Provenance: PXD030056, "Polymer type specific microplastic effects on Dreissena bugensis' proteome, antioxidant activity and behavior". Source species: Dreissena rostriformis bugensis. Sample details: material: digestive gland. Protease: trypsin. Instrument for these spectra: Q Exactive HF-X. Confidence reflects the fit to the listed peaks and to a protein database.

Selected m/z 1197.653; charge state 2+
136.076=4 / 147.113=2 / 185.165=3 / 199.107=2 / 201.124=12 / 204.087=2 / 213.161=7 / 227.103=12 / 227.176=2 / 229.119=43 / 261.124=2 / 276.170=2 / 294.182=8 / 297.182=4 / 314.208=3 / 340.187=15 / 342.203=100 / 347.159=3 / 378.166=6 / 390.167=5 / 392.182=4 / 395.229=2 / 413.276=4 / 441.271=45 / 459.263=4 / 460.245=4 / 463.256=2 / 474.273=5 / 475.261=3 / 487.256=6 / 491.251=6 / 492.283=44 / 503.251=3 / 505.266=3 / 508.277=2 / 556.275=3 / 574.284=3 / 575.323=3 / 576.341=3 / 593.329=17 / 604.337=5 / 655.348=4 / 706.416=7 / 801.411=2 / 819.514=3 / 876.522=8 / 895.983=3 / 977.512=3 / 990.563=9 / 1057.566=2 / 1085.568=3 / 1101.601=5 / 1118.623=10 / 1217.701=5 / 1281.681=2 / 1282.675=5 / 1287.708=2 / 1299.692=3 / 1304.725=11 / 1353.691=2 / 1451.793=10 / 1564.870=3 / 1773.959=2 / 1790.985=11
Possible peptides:
  DIVLYPELFSVQNGLLTPTFK | 0.90
  DILVYPELFSVQNGLLTPTFK | 0.10
The peaks leave doubt about the order of one residue pair.
Modifications: none
Elemental formula: C114H176N24O32
Explained intensity: 67%
Backbone bonds with an ion: 16 of 20
Protein match: Long-chain-fatty-acid--CoA ligase (DPMN_032530, A0A9D4M575)
Position in protein: 647-667
Residues whose order the peaks leave open: D1-I2, V3-L4, P6-E7, G14-L15
Matched peaks, taking the likeliest candidate:
  147.113 y1+
  294.182 y2+
  395.229 y3+
  492.283 y4+
  593.329 y5+
  706.416 y6+
  876.522 y8+
  990.563 y9+
  1118.623 y10+
  1217.701 y11+
  1304.725 y12+
  1451.793 y13+
  1564.870 y14+
  1790.985 y16+
  895.983 y16++
  977.512 y17++
  229.119 b2+
  441.271 b4+
  604.337 b5+
  276.170 y2-H2O+
  474.273 y4-H2O+
  475.261 y4-NH3+
  575.323 y5-H2O+
  1101.601 y10-NH3+
  1287.708 y12-NH3+
  1773.959 y16-NH3+
  201.124 a2+
  413.276 a4+
  576.341 a5+
  185.165 IV-CO internal
  199.107 TP internal
  213.161 IV internal
  227.103 PE internal
  227.176 LL internal
  261.124 YP internal
  340.187 PEL internal
  390.167 YPE internal
  487.256 PELF internal
  503.251 LYPE internal
  574.284 PELFS internal
  136.076 immonium Y